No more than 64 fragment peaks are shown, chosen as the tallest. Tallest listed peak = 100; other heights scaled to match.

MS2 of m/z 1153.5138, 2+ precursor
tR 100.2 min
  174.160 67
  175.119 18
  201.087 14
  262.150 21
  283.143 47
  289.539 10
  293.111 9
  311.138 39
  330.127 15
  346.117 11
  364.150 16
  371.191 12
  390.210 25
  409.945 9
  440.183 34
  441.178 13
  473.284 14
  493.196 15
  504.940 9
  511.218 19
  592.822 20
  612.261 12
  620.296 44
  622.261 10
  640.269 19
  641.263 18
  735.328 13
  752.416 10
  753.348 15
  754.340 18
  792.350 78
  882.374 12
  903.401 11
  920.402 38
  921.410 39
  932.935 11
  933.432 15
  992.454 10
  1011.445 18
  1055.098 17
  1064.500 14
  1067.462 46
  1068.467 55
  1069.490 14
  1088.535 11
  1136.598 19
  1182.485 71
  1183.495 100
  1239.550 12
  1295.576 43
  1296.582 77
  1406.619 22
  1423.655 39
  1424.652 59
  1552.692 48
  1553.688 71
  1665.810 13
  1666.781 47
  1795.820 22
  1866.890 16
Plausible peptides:
  FYEAELEQLDFQGDTEQSR picked at isotope +1 | good, 85%
Formula: C100H145N25O38 | Theoretical neutral mass: 2304.0182 Da | Share of listed intensity explained: 73% | Bonds covered: 16 of 18 | Order taken from the database: F1-Y2, T15-E16
Peak labels: 175.119 y1; 262.150 y2; 390.210 y3; 620.296 y5; 735.328 y6; 792.350 y7; 920.402 y8; 1067.462 y9; 1182.485 y10; 1295.576 y11; 1423.655 y12; 1552.692 y13; 933.432 y16(2+); 311.138 b2; 440.183 b3; 511.218 b4; 640.269 b5; 753.348 b6; 882.374 b7; 1406.619 y12-NH3; 622.261 b5-H2O; 992.454 b8-H2O; 1553.688 b13-NH3; 283.143 a2; 612.261 a5; 201.087 EA internal; 293.111 YE internal; 330.127 EAE internal; 364.150 YEA internal; 371.191 LEQ internal; 921.410 y8 isotope; 1068.467 y9 isotope; 1183.495 y10 isotope; 1296.582 y11 isotope; 1424.652 y12 isotope

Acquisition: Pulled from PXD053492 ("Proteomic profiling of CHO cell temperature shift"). The sample derives from Cricetulus griseus. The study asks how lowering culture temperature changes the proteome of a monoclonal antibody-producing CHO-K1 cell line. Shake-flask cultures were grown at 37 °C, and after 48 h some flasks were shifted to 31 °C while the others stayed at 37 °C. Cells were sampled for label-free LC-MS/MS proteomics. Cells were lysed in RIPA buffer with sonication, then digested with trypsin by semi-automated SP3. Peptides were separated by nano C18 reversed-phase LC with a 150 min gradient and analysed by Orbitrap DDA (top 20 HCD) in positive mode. Sample details: strain: CHO-K1 (monoclonal antibody producing); material: cells; medium: SFM-II; treatment: 37 °C (no shift). Proteins were subjected to digestion with trypsin. Fragmentation was carried out by HCD, with Orbitrap Eclipse as the instrument.